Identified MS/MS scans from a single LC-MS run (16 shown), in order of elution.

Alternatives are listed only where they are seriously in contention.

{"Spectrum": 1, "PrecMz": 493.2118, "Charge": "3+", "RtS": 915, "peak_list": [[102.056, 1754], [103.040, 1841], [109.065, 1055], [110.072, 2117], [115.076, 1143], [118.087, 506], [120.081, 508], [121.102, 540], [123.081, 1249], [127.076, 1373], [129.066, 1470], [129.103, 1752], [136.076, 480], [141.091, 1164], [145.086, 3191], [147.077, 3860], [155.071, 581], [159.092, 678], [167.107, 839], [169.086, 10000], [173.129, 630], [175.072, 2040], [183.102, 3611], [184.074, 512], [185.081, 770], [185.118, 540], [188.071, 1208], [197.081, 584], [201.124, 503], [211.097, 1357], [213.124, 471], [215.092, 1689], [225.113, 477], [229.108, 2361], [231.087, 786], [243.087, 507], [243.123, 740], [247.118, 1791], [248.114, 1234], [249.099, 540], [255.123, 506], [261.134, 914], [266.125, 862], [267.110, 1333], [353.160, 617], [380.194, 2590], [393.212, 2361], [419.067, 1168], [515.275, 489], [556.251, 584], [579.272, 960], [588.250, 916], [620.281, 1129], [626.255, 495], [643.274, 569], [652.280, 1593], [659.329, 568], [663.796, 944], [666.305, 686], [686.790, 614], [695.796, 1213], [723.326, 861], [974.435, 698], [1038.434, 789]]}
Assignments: immonium E (102.056) | immonium H (110.072) | a2 (147.077) | immonium W (159.092) | b2 (175.072) | int. GAH (266.125) | y6-18^2 (353.160) | y4-64 (515.275) | y10-64^2 (556.251) | y4 (579.272) | y10^2 (588.250) | y12-64^2 (620.281) | b7 (626.255) | y12-18^2 (643.274) | y12^2 (652.280) | y6-64 (659.329) | y13-64^2 (663.796) | y5 (666.305) | y13-18^2 (686.790) | y13^2 (695.796) | y6 (723.326) | y9-64 (974.435) | y9 (1038.434)
Shortlist:
1. SSGAHGEEGSARM(ox)W (near certain)
Error: +5.7 ppm | Source protein: Cytochrome c oxidase subunit 6A1, mitochondrial (Cox6a1, P43024) | Order taken from the database: G3-A4, G6-E7, A11-W14

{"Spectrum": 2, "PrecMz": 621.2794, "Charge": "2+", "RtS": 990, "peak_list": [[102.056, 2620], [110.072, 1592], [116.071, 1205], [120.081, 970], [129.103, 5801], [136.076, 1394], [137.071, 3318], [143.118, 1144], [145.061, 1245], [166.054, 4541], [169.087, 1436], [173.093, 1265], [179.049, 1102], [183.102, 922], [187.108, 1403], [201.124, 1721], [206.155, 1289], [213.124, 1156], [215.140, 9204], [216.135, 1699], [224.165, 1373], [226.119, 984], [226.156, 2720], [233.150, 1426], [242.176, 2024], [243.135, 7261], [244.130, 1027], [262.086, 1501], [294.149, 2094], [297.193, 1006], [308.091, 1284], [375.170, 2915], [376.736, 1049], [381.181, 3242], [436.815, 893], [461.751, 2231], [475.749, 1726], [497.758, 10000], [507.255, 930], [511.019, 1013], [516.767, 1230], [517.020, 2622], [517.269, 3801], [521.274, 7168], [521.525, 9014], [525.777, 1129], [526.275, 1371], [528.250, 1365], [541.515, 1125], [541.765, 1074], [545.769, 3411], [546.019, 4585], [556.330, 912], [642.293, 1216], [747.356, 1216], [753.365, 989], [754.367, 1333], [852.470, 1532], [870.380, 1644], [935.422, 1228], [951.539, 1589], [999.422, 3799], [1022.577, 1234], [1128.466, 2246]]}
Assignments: immonium E (102.056) | immonium F (120.081) | y1 (166.054) | a2 (215.140) | b2 (243.135) | y2 (294.149) | y3 (381.181) | y4 (528.250) | y5 (642.293) | y7 (870.380) | y8-64 (935.422) | y8 (999.422) | y9 (1128.466)
Shortlist:
1. IEENNNFSKM(ox) (near certain)
Error: +3.9 ppm | Order taken from the database: none

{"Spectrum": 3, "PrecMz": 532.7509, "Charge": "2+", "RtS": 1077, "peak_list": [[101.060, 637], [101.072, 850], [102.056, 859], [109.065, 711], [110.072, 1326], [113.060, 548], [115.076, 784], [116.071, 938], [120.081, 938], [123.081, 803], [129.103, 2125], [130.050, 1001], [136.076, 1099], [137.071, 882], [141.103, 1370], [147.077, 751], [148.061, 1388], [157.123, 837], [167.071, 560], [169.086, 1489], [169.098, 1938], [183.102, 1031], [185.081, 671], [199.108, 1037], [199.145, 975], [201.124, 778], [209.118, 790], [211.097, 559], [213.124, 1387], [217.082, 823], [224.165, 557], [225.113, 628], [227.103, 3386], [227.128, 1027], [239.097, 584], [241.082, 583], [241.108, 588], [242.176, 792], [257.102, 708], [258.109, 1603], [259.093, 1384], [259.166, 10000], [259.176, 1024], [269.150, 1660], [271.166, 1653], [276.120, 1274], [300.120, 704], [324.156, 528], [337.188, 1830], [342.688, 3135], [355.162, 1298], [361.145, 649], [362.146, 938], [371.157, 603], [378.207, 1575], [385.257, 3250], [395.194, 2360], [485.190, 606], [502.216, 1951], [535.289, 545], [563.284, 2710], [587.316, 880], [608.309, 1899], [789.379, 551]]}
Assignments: immonium Q (101.072) | immonium E (102.056) | y1-18 (130.050) | y1 (148.061) | a2 (199.108) | b2 (227.103) | y2-18 (258.109) | y2-17 (259.093) | y2 (276.120) | b3 (324.156) | int. PAPA (337.188) | int. PEQ (355.162) | b4 (395.194) | y4-17 (485.190) | y4 (502.216) | a6 (535.289) | b6 (563.284) | b8 (789.379)
Shortlist:
1. PEPAPAPEQE (near certain)
Error: +4.7 ppm | Source protein: Brain acid soluble protein 1 (Basp1, Q91XV3) | Order taken from the database: P1-E2, P5-A6, P7-E8

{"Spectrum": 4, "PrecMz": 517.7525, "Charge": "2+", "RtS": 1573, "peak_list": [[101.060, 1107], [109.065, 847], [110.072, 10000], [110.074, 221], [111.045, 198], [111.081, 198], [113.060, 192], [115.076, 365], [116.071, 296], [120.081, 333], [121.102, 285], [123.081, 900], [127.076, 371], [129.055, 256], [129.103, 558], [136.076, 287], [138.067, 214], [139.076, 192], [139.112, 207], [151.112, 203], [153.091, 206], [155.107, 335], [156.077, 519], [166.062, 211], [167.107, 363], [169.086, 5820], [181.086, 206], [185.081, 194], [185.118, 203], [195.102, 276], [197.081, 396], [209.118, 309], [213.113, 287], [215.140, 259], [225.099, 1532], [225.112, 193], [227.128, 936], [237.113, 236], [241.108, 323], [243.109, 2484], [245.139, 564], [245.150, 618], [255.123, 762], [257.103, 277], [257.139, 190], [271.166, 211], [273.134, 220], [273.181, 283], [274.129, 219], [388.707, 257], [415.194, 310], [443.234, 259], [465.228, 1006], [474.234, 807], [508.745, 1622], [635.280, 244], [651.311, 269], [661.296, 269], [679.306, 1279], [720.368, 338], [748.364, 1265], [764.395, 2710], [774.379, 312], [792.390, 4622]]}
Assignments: immonium H (110.072) | a1 (116.071) | immonium Y (136.076) | int. TI (215.140) | y2-18 (225.099) | y2 (243.109) | y6^2 (388.707) | b3 (415.194) | b7^2 (465.228) | p-18^2 (508.745) | a5 (651.311) | b5-18 (661.296) | b5 (679.306) | a6 (764.395) | b6-18 (774.379) | b6 (792.390)
Shortlist:
1. (ac)-TDRYTIHS (near certain)
Error: +7.3 ppm | Source protein: Splicing factor 3B subunit 5 (Sf3b5, Q923D4) | Order taken from the database: T1-D2, Y4-T5

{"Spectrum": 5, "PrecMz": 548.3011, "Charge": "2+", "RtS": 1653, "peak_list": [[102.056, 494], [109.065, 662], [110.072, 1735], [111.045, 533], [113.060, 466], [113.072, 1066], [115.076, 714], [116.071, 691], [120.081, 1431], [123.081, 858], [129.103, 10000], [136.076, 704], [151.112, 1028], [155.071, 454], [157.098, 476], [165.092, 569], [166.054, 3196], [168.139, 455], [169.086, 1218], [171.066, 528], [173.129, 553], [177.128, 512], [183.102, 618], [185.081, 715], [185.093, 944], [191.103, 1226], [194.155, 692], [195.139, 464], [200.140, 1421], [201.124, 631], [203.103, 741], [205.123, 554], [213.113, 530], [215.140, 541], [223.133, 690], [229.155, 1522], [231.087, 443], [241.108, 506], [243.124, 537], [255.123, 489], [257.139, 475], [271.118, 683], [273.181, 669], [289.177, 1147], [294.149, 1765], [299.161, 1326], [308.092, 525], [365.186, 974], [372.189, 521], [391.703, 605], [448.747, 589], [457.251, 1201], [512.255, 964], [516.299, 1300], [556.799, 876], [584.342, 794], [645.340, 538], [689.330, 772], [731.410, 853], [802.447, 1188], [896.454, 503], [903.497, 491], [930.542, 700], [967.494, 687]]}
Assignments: y1-64 (102.056) | immonium F (120.081) | y1 (166.054) | b2 (200.140) | y2 (294.149) | y3 (365.186) | b4 (372.189) | y4 (512.255) | p-64^2 (516.299) | b6 (584.342) | b7 (731.410) | b8 (802.447) | y8 (896.454) | y9-64 (903.497) | b9 (930.542) | y9 (967.494)
Shortlist:
1. KAGDLVFAKM(ox) (near certain)
Error: +7.5 ppm | Source protein: Hepatoma-derived growth factor-related protein 3 (Hdgfl3, Q9JMG7) | Order taken from the database: G3-D4, L5-V6

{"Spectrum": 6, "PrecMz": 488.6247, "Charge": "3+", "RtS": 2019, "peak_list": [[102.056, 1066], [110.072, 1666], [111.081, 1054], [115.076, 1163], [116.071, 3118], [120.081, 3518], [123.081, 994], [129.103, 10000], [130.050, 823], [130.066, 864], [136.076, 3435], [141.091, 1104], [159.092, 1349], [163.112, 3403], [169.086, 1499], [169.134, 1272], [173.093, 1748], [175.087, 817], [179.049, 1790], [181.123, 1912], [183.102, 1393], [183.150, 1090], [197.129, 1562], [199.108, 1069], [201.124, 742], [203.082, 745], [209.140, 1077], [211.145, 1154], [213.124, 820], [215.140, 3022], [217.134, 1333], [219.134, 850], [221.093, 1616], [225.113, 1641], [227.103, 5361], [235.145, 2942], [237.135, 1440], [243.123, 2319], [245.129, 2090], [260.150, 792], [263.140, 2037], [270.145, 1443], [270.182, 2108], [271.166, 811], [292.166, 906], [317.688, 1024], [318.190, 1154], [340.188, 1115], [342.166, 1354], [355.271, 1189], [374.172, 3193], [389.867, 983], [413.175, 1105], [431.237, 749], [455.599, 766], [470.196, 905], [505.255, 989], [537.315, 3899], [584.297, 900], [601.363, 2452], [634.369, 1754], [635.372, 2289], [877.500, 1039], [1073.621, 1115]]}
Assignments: y1-18 (129.103) | immonium Y (136.076) | a2 (235.145) | b2-18 (245.129) | b2 (263.140) | y12^3 (455.599) | y10^2 (537.315) | y11^2 (601.363) | y8 (877.500) | y10 (1073.621)
Shortlist:
1. VYKPVDLSKVTSK (very likely)
Error: +8.7 ppm | Source protein: Microtubule-associated protein tau (Mapt, P10637) | Order taken from the database: P4-V5, D6-K13

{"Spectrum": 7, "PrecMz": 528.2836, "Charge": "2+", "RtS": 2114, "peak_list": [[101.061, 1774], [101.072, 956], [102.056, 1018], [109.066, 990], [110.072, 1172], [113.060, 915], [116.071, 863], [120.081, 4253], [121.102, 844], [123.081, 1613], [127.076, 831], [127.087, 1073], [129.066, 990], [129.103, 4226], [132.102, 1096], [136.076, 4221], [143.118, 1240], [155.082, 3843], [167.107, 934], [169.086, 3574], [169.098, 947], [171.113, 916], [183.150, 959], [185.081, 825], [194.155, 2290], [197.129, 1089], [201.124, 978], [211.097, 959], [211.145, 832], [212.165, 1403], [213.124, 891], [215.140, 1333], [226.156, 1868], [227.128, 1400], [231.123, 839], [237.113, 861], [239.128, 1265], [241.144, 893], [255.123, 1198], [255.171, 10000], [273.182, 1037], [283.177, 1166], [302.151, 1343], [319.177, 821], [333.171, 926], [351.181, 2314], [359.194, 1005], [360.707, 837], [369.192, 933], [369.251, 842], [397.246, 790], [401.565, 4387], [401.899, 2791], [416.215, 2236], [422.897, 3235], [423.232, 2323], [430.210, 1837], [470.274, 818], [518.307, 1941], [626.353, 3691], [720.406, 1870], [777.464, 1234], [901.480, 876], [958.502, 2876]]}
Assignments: immonium Q (101.072) | immonium F (120.081) | a2 (127.087) | b2 (155.082) | int. GPK (283.177) | b3 (302.151) | y3 (359.194) | y7-17^2 (369.192) | y4 (416.215) | b4 (430.210) | y6 (626.353) | y8 (901.480) | y9 (958.502)
Shortlist:
1. PGFQPIGPKD (near certain)
Error: +7.5 ppm | Source protein: Purkinje cell protein 2 (Pcp2, P12660) | Order taken from the database: P5-I6, P8-D10

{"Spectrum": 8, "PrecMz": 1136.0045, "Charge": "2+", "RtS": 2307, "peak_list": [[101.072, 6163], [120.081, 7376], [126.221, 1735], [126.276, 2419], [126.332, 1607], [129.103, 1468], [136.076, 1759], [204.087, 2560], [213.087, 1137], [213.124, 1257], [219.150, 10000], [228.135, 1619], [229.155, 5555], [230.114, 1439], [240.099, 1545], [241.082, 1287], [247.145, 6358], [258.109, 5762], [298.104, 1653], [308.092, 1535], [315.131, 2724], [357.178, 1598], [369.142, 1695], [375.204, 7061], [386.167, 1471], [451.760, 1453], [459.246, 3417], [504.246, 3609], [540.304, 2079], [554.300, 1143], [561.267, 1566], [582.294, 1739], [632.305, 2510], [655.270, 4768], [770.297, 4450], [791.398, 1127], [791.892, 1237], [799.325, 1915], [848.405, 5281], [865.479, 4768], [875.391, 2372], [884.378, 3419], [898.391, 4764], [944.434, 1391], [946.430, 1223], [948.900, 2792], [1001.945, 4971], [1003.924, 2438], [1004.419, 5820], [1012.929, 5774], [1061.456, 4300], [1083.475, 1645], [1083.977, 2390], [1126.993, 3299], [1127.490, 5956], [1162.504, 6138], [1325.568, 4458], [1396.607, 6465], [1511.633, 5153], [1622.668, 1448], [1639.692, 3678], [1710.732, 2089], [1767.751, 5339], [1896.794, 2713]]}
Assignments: immonium Q (101.072) | immonium F (120.081) | immonium Y (136.076) | a2 (219.150) | int. VQ (228.135) | int. QE-28 (230.114) | int. QE-18 (240.099) | b2 (247.145) | int. QE (258.109) | int. QEG (315.131) | int. VQE (357.178) | b3 (375.204) | int. QEGA (386.167) | b4 (504.246) | b5 (561.267) | b6 (632.305) | y5 (655.270) | y6 (770.297) | b8 (875.391) | y15^2 (884.378) | y7 (898.391) | b16^2 (944.434) | b9 (946.430) | y16^2 (948.900) | b17^2 (1001.945) | y17-18^2 (1003.924) | y17-17^2 (1004.419) | y17^2 (1012.929) | y8 (1061.456) | b18^2 (1083.475) | b18^2 isotope (1083.977) | p-18^2 (1126.993) | p-17^2 (1127.490) | y9 (1162.504) | y10 (1325.568) | y11 (1396.607) | y12 (1511.633) | y13-17 (1622.668) | y13 (1639.692) | y14 (1710.732) | y15 (1767.751) | y16 (1896.794)
Shortlist:
1. FVQEGAQDAYTYKDRDDYS (near certain)
Error: +8.0 ppm | Source protein: Vesicular glutamate transporter 2 (Slc17a6, Q8BLE7) | Order taken from the database: F1-V2, R15-D16

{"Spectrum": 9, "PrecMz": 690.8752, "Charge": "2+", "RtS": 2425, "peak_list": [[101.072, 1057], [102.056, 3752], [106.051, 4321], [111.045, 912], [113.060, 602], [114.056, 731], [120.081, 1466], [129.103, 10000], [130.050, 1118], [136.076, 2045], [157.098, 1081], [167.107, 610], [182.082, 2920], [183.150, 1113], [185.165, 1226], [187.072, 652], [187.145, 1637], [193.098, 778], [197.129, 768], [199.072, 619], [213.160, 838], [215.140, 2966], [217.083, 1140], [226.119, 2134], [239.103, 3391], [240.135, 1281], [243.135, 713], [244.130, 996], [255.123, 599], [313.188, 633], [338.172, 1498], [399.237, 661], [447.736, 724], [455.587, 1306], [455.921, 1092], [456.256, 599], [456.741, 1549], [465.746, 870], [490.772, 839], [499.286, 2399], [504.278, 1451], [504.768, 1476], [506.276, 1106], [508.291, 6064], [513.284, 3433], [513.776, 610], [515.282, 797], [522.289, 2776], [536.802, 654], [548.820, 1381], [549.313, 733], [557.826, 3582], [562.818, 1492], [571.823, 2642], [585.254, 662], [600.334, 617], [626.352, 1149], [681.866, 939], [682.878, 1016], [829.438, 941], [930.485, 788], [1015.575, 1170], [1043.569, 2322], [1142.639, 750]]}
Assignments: a1 (102.056) | immonium Y (136.076) | y1 (182.082) | a2 (215.140) | y2 (239.103) | b2 (243.135) | y3 (338.172) | b3 (399.237) | b8-18^2 (456.741) | b8^2 (465.746) | b9-18^2 (513.284) | b9-17^2 (513.776) | b9^2 (522.289) | b10-18^2 (562.818) | b10^2 (571.823) | b11^2 (600.334) | y11^2 (626.352) | p-18^2 (681.866) | b7 (829.438) | b8 (930.485) | a9 (1015.575) | b9 (1043.569) | b10 (1142.639)
Shortlist:
1. ELRKGMNTLVGY (near certain)
Error: +9.2 ppm | Source protein: Cytochrome c oxidase subunit 5A, mitochondrial (Cox5a, P12787) | Order taken from the database: K4-N7

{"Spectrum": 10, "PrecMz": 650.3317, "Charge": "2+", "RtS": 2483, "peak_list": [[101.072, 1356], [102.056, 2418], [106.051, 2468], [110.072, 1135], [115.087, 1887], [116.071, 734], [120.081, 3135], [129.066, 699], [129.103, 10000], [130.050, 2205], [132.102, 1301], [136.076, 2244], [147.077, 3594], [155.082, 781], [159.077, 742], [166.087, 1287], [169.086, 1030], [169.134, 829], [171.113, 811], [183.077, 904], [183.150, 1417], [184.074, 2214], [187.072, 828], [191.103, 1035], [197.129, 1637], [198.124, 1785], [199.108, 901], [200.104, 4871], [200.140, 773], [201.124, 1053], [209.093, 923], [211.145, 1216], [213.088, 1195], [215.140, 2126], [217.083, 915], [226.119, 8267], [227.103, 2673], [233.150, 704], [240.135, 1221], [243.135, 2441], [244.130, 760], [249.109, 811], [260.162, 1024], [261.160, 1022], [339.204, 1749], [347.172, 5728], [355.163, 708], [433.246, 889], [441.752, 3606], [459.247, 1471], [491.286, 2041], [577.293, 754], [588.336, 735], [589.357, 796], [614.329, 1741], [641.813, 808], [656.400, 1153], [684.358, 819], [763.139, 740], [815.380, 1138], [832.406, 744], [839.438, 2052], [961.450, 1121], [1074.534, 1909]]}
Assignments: immonium Q (101.072) | immonium E (102.056) | y1-18 (129.066) | y1-17 (130.050) | y1 (147.077) | a2 (198.124) | b2-17 (209.093) | b2 (226.119) | y2-17 (243.135) | y2 (260.162) | b3 (339.204) | b10^2 (577.293) | y5 (588.336) | p-17^2 (641.813) | y7-17 (815.380) | y7 (832.406) | y8 (961.450) | y9 (1074.534)
Shortlist:
1. PQLEDEAKELQ (near certain)
Error: +10.3 ppm | Source protein: Proenkephalin-A (Penk, P22005) | Order taken from the database: P1-Q2, D5-E6, A7-E9

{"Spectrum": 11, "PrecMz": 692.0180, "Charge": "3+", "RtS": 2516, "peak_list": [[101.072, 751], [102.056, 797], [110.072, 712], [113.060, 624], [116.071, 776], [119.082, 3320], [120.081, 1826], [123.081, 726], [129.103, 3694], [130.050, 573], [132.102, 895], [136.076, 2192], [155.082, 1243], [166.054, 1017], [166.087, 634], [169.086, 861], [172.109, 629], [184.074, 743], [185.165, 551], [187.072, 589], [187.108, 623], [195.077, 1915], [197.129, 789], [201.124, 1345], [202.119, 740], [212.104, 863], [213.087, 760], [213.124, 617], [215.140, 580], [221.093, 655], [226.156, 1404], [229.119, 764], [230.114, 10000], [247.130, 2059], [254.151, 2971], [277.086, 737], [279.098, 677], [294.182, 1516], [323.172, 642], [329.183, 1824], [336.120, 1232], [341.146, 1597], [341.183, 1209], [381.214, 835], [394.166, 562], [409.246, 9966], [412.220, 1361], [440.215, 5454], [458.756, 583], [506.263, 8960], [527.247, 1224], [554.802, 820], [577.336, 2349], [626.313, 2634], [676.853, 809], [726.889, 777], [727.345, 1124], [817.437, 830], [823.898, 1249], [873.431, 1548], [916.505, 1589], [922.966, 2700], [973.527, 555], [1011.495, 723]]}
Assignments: immonium Q (101.072) | immonium E (102.056) | immonium H (110.072) | immonium Y (136.076) | y1 (166.054) | a2 (202.119) | b2-18 (212.104) | b2-17 (213.087) | b2 (230.114) | y2-18 (277.086) | b3 (329.183) | y3 (394.166) | y6 (727.345) | y15^2 (823.898) | y16^2 (873.431) | y17^2 (922.966) | y9 (1011.495)
Shortlist:
1. TQVVSDAAYKGVQPHVVEM(ox) (very likely)
Error: +5.8 ppm | Source protein: LIM zinc-binding domain-containing Nebulette (Nebl, Q9DC07) | Order taken from the database: T1-Q2, S5-K10, G11-Q13, P14-V16, V17-E18

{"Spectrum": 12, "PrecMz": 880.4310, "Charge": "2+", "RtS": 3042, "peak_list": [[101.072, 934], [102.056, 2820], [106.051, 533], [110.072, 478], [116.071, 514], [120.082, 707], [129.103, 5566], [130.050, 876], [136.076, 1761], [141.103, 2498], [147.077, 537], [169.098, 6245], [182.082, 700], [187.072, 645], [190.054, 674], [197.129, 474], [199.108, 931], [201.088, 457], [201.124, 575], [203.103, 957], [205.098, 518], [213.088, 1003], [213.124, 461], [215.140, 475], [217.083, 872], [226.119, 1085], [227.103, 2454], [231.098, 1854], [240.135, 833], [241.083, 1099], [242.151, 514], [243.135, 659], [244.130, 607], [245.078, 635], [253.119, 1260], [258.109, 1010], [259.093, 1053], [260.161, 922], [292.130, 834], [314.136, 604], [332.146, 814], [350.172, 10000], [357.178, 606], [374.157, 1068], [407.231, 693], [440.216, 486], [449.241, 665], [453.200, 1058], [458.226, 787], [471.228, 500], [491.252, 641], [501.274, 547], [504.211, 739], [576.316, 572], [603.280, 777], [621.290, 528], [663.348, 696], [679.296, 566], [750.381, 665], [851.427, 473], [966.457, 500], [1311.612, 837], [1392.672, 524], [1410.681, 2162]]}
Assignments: immonium Q (101.072) | immonium E (102.056) | immonium Y (136.076) | y1 (182.082) | a2 (203.103) | b2-18 (213.088) | b2 (231.098) | y2 (253.119) | b3-18 (314.136) | b3 (332.146) | y3 (350.172) | y4 (449.241) | b12 (1311.612) | b13-18 (1392.672) | b13 (1410.681)
Shortlist:
1. TETLDTSSKGYQVPAY (very likely)
Error: +9.2 ppm | Source protein: Synaptogyrin-3 (Syngr3, Q8R191) | Order taken from the database: T1-E2, L4-Q12

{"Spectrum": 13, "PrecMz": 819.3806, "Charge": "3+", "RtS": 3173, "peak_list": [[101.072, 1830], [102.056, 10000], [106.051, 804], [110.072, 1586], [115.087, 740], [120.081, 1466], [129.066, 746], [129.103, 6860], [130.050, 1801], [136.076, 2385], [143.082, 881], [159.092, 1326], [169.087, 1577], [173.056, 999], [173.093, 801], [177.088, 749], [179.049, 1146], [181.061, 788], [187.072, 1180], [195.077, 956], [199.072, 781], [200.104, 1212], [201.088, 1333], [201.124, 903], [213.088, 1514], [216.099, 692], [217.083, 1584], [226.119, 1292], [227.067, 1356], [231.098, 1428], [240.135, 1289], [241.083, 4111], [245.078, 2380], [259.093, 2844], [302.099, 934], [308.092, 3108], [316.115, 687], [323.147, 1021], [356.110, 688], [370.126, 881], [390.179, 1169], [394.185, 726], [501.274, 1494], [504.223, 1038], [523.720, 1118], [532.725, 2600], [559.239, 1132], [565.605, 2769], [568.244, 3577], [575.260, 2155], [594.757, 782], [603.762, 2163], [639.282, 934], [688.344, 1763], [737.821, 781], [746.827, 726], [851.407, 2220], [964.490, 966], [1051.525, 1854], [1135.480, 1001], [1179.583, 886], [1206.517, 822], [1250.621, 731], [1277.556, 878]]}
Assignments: a1 (101.072) | immonium E (102.056) | immonium H (110.072) | immonium Y (136.076) | int. GAA (200.104) | int. ANH (323.147) | y3 (390.179) | int. ANHA (394.185) | y4 (504.223) | b11-18^2 (523.720) | b11^2 (532.725) | b12-18^2 (559.239) | b12^2 (568.244) | y5 (575.260) | b13-18^2 (594.757) | b13^2 (603.762) | b14^2 (639.282) | y6 (688.344) | b16-18^2 (737.821) | b16^2 (746.827) | y7 (851.407) | y8 (964.490) | y9 (1051.525) | b12 (1135.480) | y10 (1179.583) | b13 (1206.517) | y11 (1250.621) | b14 (1277.556)
Shortlist:
1. QGRYEGSGDGGAAAQSLYIANHAY (very likely)
Error: +1.9 ppm | Source protein: Fructose-bisphosphate aldolase C (Aldoc, P05063) | Order taken from the database: Q1-G11, H22-Y24

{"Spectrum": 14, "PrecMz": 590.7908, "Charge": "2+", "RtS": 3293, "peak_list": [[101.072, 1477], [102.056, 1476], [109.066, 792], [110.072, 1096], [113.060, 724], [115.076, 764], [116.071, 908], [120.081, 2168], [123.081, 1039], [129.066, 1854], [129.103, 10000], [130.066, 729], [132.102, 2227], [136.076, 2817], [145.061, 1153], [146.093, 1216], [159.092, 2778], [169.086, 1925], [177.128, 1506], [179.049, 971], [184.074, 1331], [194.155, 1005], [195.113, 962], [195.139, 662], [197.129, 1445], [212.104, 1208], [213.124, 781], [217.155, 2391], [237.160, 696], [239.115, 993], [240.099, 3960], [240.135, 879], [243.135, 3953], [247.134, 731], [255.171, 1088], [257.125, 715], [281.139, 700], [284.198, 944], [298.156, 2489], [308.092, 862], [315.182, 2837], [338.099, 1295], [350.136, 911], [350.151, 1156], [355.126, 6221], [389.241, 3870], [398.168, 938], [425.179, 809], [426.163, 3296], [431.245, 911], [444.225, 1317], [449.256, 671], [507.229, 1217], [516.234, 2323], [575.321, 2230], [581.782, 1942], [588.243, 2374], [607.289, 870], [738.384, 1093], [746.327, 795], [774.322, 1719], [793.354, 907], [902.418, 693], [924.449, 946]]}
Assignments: a1 (101.072) | immonium E (102.056) | y1 (132.102) | immonium Y (136.076) | immonium W (159.092) | b2-18 (239.115) | b2-17 (240.099) | y2-18 (243.135) | b2 (257.125) | int. WK (315.182) | int. DAY (350.136) | int. YW (350.151) | b3-17 (355.126) | y3 (389.241) | b4-18 (425.179) | b4-17 (426.163) | int. WKE (444.225) | b8-18^2 (516.234) | y4 (575.321) | p-18^2 (581.782) | b5-18 (588.243) | int. YWKE (607.289) | y5 (738.384) | b6-18 (774.322) | b7-18 (902.418) | y7 (924.449)
Shortlist:
1. QQDAYWKEL (near certain)
Error: +9.3 ppm | Source protein: Microtubule-associated protein 1A (Map1a, Q9QYR6) | Order taken from the database: D3-A4, K7-E8

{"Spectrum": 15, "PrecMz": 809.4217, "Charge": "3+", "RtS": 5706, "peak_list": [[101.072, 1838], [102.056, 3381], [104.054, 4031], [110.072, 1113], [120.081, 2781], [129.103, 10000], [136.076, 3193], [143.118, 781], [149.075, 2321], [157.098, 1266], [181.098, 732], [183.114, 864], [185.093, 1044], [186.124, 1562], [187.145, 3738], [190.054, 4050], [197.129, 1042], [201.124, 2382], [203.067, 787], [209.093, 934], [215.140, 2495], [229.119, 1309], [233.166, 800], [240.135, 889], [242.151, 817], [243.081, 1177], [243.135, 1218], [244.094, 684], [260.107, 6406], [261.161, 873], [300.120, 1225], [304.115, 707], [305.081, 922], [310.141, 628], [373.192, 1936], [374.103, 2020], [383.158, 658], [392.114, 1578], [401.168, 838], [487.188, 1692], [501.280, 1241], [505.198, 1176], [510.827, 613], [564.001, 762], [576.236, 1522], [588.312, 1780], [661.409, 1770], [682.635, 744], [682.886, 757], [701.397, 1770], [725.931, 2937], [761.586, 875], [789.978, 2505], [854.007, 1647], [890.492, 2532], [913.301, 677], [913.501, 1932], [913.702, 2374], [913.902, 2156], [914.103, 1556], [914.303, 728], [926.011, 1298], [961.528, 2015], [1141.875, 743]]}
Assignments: immonium Q (101.072) | immonium E (102.056) | immonium M (104.054) | b1 (190.054) | int. AAP (240.135) | b2 (305.081) | b3-18 (374.103) | b3 (392.114) | b4-18 (487.188) | y4 (501.280) | b4 (505.198) | b5 (576.236) | y5 (588.312) | y6 (701.397) | y15^2 (890.492) | y16^2 (926.011) | y17^2 (961.528)
Shortlist:
1. (ac)-M(ox)DSLAAPQDRLVEQLLSPRTQ (very likely)
Error: +6.6 ppm | Source protein: Septin (Gm49601, A0A338P6R8) | Order taken from the database: P7-L15, P18-Q21

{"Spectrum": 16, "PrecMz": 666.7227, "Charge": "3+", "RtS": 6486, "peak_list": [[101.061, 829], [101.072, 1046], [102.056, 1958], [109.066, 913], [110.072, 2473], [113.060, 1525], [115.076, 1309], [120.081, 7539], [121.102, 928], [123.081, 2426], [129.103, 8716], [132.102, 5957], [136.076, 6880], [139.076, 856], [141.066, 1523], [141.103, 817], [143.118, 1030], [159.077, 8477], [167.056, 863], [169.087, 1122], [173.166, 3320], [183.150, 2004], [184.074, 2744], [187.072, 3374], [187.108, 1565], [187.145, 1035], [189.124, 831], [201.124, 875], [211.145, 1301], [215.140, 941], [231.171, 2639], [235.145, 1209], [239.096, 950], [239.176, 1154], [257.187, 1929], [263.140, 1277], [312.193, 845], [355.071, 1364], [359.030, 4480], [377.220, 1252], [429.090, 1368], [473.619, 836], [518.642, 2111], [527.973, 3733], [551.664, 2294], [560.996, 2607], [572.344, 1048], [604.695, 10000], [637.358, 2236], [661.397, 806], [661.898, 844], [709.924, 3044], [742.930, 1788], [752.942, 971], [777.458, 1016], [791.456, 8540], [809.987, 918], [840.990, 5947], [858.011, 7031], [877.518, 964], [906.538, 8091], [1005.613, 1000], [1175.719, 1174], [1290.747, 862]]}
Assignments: y1 (132.102) | immonium Y (136.076) | a2 (159.077) | b2 (187.072) | y2 (231.171) | int. PLT (312.193) | y15^3 (572.344) | y16^3 (604.695) | y11-17^2 (637.358) | y13^2 (752.942) | y15^2 (858.011) | y7 (877.518) | y16^2 (906.538) | y8 (1005.613) | y10 (1175.719) | y11 (1290.747)
Shortlist:
1. DAPPLTLDGIKDRVLYVL (very likely)
Error: +13.3 ppm | Source protein: Acyl carrier protein, mitochondrial (Ndufab1, Q9CR21) | Order taken from the database: D1-A2, P4-L5, T6-L7, G9-I10, D12-Y16

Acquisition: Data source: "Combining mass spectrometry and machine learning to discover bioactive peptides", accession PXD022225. Material from Mus musculus was analysed. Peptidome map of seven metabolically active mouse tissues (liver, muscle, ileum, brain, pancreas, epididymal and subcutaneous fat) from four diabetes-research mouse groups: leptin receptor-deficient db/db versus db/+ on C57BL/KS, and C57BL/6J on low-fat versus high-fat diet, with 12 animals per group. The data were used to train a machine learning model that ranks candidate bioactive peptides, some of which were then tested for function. Recorded for this sample: material: brain; strain: C57BL/KS; genotype: Lepr db/+; health: lean control; time: age 15 weeks. Enzyme: none (no digestion step). MS/MS fragmentation: HCD.